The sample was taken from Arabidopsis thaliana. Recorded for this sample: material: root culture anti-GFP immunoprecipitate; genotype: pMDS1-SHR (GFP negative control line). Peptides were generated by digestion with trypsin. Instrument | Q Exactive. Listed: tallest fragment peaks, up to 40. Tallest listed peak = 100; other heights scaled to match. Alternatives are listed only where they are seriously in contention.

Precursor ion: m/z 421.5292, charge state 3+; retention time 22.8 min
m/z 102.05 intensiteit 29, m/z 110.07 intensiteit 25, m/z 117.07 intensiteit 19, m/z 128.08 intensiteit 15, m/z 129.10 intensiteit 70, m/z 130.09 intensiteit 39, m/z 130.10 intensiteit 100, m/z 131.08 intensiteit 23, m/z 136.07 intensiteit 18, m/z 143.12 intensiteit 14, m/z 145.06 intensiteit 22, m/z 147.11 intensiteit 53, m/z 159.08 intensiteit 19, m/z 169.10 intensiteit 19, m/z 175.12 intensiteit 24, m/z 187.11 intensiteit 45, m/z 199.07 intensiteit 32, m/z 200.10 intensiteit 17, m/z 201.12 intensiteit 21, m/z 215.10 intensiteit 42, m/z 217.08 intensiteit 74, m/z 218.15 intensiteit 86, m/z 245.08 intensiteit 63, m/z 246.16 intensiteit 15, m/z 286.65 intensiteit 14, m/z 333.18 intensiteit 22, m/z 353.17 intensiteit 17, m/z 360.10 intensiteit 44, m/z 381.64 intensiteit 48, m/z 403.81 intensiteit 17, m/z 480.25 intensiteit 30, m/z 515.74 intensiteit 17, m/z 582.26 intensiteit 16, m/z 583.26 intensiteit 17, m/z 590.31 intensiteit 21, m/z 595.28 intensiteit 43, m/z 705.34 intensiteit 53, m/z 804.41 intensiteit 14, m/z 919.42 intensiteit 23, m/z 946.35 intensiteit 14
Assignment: VDEDVDEKDAK [high, 99%]
Modified residues: none; Theoretical neutral mass: 1261.5674 Da; Precursor error: -1.3 ppm; Share of listed intensity explained: 47%; Cleavages seen: 8 of 10; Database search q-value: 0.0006; Neutral mass: 1261.566 Da; Residues the ladder does not order: E3-D4, E7-K8
What each peak is: 147.11 y1 | 218.15 y2 | 333.18 y3 | 590.31 y5 | 705.34 y6 | 353.17 y6²⁺ | 804.41 y7 | 582.26 y10²⁺ | 215.10 b2 | 129.10 y1-H2O | 130.09 y1-NH3 | 201.12 y2-NH3 | 286.65 y5-H2O²⁺ | 515.74 y9-H2O²⁺ | 187.11 a2 | 360.10 int. DED | 102.05 immonium E